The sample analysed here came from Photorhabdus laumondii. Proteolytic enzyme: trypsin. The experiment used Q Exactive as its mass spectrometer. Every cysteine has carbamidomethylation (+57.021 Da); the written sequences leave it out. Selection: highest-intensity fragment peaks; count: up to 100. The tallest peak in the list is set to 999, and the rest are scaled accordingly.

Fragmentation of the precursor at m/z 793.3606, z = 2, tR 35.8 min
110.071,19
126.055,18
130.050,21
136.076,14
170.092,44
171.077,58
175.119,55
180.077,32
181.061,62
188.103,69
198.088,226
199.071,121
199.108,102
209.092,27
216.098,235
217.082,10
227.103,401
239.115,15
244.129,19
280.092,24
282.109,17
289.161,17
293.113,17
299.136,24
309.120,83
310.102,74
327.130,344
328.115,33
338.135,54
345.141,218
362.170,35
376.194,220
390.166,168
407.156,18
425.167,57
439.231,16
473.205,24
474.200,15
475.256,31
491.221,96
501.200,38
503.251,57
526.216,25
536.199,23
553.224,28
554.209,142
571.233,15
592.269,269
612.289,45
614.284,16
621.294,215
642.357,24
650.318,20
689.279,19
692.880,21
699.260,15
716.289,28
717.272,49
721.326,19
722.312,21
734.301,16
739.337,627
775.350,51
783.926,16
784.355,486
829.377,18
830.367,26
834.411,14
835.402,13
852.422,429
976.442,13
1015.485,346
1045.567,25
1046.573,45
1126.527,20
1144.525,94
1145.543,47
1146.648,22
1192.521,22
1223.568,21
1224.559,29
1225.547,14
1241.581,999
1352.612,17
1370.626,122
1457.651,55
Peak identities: 175.119 y1 +R, 289.161 y2 +N, 376.194 y3 +S, 491.221 y4 +D, 592.269 y5 +T, 739.337 y6 +F, 852.422 y7 +L, 1015.485 y8 +Y, 1144.525 y9 +E, 1241.581 y10 +P, 621.294 y10^2, 1370.626 y11 +E, 1457.651 y12 +S, 216.098 b2 +QS, 345.141 b3 +E, 571.233 b5 +PE, 734.301 b6 +Y, 473.205 y4-H2O, 721.326 y6-H2O, 722.312 y6-NH3, 834.411 y7-H2O, 835.402 y7-NH3, 1126.527 y9-H2O, 1223.568 y10-H2O, 1224.559 y10-NH3, 612.289 y10-H2O^2, 1352.612 y11-H2O, 198.088 b2-H2O, 199.071 b2-NH3, 327.130 b3-H2O, 328.115 b3-NH3, 425.167 b4-NH3, 553.224 b5-H2O, 554.209 b5-NH3, 716.289 b6-H2O, 717.272 b6-NH3, 829.377 b7-H2O, 976.442 b8-H2O, 1192.521 b10-H2O, 188.103 a2, 784.355 precursor-H2O^2, 199.108 int(EP-CO), 209.092 int(EP-H2O), 217.082 int(SE), 227.103 int(EP), 293.113 int(EY), 390.166 int(PEY), 503.251 int(PEYL), 650.318 int(PEYLF), 136.076 Y immonium, 474.200 y4-H2O M+1, 1145.543 y9 M+1, 1225.547 y10-NH3 M+1
Putative peptide: QSEPEYLFTDSNR
Estimated probability: 99%
Modified residues: none
Formula: C68H100N18O26
Error: +0.7 ppm
Backbone bonds with an ion: 12 of 12
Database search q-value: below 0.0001
Source protein: Tyrosine--tRNA ligase 1 (tyrS1, Q7N3W6)
Taxon: Photorhabdus laumondii
Order not fixed by the main ion series: none